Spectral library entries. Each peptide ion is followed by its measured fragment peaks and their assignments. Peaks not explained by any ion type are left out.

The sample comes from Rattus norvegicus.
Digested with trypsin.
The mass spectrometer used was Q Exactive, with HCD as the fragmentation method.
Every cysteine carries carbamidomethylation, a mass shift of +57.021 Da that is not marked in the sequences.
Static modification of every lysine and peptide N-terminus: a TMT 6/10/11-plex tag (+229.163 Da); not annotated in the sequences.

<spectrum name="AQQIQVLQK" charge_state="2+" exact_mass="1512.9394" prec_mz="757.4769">
<masses>101.071 230.170 273.212 301.207 376.276 401.270 429.266 487.306 504.334 529.328 557.326 617.417 642.412 670.405 716.485 748.960 770.469 781.451 782.454 798.467 844.539 897.534 957.625 1010.615 1068.654 1138.667</masses>
<heights>5 100 13 25 62 6 24 4 19 6 28 27 6 21 7 16 4 4 4 32 22 32 12 7 4 7</heights>
<ann>"imm Q" "tag ion" "a1" "b1" "y1" "a2" "b2" "y2-NH3" "y2" "a3" "b3" "y3" "a4" "b4" "y4" "precursor-NH3++" "a5" "b5-NH3" "b5-NH3 13C" "b5" "y5" "b6" "y6" "b7" "y7-NH3" "b8"</ann>
</spectrum>
Match confidence: very high

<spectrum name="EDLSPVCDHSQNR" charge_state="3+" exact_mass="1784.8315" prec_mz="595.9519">
<masses>110.072 133.043 158.092 169.134 175.119 197.128 216.098 225.098 230.170 253.093 272.135 289.161 312.154 321.159 331.217 359.213 400.194 413.123 417.220 450.177 458.687 474.240 487.224 504.252 556.746 559.327 587.323 624.286 641.311 646.361 656.345 674.355 739.315 756.337 842.479 870.476 898.354 916.368 1015.429 1112.491 1145.533 1146.540</masses>
<heights>72 21 8 23 24 8 5 8 15 7 9 8 7 15 4 10 5 5 8 5 12 81 2 50 4 5 51 6 61 18 56 100 2 16 6 12 6 32 6 8 9 10</heights>
<ann>"imm H" "imm C(cam)" "y1-NH3" "internal PV-CO" "y1" "internal PV" "internal SQ" "internal HS" "tag ion" "internal DH" "y2-NH3" "y2" "y5-H2O++" "y5++" "a1" "b1" "y3-NH3" "internal CDH" "y3" "y7-NH3++" "y7++" "b2" "y4-NH3" "y4" "y9++" "a3" "b3" "y5-NH3" "y5" "a4" "b4-H2O" "b4" "y6-NH3" "y6" "a6" "b6" "y7-H2O" "y7" "y8" "y9" "b8" "b8 13C"</ann>
</spectrum>
Match confidence: very high

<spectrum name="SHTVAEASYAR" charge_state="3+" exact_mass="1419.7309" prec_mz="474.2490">
<masses>110.072 112.087 136.076 158.092 175.119 227.634 229.130 230.170 269.152 278.158 317.202 318.686 454.262 496.250 537.297 567.287 678.320 696.327 767.369</masses>
<heights>84 17 13 20 90 25 13 100 37 27 13 5 25 6 7 19 6 13 32</heights>
<ann>"imm H" "imm R-NH3" "imm Y" "y1-NH3" "y1" "b2++" "y2-NH3" "tag ion" "b3-H2O++" "b3++" "b1" "b4-H2O++" "b2" "y4" "b3-H2O" "y5" "y6-H2O" "y6" "y7"</ann>
</spectrum>
Match confidence: very high

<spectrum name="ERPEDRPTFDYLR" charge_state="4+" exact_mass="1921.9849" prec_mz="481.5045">
<masses>112.087 120.081 136.076 158.092 175.119 230.170 258.160 271.176 288.203 359.212 371.208 428.722 451.266 491.582 498.258 498.288 534.285 566.293 597.309 704.848 713.361 736.871 814.406 911.460</masses>
<heights>25 99 50 23 100 14 27 12 19 16 10 32 69 66 36 15 9 44 18 10 17 12 10 13</heights>
<ann>"imm R-NH3" "imm F" "imm Y" "y1-NH3" "y1" "tag ion" "b2++" "y2-NH3" "y2" "b1" "b4++" "b5++" "y3" "b10+++" "b6-NH3++" "b2-NH3" "y8++" "y4" "b8-NH3++" "y11++" "y5" "b10++" "y6" "y7"</ann>
</spectrum>
Match confidence: very high